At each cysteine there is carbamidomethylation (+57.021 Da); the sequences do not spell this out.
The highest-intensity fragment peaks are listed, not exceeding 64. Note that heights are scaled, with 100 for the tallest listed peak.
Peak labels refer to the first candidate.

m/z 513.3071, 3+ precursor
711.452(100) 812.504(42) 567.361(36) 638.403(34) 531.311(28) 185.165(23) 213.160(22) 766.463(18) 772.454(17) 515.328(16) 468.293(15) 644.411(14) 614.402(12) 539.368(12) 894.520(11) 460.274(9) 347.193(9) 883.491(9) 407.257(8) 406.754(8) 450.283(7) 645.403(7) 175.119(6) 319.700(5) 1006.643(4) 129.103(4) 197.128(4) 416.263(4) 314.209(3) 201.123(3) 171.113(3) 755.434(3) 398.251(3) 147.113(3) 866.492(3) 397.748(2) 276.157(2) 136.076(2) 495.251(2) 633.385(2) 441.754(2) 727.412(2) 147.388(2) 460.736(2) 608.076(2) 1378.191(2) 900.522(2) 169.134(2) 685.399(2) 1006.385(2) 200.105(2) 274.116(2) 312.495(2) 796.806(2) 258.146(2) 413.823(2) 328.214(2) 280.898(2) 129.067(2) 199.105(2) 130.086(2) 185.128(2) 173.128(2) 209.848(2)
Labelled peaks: y1 +K at 147.113, y2 +E at 276.157, y3 +A at 347.193, y4 +L at 460.274, y5 +A at 531.311, y7 +QL at 772.454, y8 +Q at 900.522, b4 at 468.293, b5 +V at 567.361, b6 +A at 638.403, b6++ at 319.700, b7 +Q at 766.463, b8 +Q at 894.520, y1-H2O at 129.103, y1-NH3 at 130.086, y2-H2O at 258.146, y7-NH3 at 755.434, y8-NH3 at 883.491, y8-H2O++ at 441.754, b3-H2O++ at 175.119, b4-H2O at 450.283, a5 at 539.368, int LTV at 314.209
Leading candidate: RPLTVAQQLALAEK
Reliability: 0.99
Modified residues: none
Calculated monoisotopic mass: 1536.8988 Da
Mass error: +0.5 ppm
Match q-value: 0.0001
Residues the ladder does not order: R1-T4

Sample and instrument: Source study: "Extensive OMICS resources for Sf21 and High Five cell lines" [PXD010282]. Species in the dataset: Spodoptera frugiperda and Trichoplusia ni. Sample details: strain: High Five; material: cells; extract: tryptic peptides, high pH reversed-phase prefractionated; method: MaxQuant Andromeda peak list, HCD FTMS. Protease for the digest: trypsin. The software merged each recognised isotope cluster into one peak at charge 1.